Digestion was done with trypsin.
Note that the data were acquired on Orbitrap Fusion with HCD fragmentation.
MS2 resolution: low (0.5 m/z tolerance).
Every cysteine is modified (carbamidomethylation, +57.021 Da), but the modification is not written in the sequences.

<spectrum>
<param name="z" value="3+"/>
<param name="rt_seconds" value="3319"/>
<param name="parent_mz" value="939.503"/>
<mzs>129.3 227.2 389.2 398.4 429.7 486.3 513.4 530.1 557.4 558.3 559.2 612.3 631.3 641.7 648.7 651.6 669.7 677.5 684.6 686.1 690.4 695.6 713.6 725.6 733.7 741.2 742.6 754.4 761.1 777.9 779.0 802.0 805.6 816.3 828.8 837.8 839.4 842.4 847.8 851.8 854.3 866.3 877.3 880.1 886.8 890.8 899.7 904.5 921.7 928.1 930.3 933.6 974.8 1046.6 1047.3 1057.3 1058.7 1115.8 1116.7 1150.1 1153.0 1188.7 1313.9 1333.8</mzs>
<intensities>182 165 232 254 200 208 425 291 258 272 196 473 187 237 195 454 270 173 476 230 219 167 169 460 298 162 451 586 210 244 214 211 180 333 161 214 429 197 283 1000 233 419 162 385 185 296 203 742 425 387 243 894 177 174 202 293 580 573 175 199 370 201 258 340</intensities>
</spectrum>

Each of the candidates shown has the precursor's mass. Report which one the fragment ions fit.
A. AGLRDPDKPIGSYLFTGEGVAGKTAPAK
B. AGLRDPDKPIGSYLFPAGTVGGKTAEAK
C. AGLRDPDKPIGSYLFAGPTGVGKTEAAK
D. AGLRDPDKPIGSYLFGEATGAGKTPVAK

Answer C: AGLRDPDKPIGSYLFAGPTGVGKTEAAK.

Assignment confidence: 99%
Matched peaks:
851.8 b16++
1058.7 y11
1115.8 y12
725.6 b7
742.6 b14++
513.4 b5
880.1 b17++
1153.0 y23++
1333.8 y14
816.3 b15++
733.7 b14-H2O++
1057.3 b21++
530.1 y11++
558.3 y12++
398.4 b4
686.1 b13++
1150.1 b23++
129.3 b2 or y1-H2O
805.6 y16++
1116.7 y12 isotope
1046.6 y21++ or b10-NH3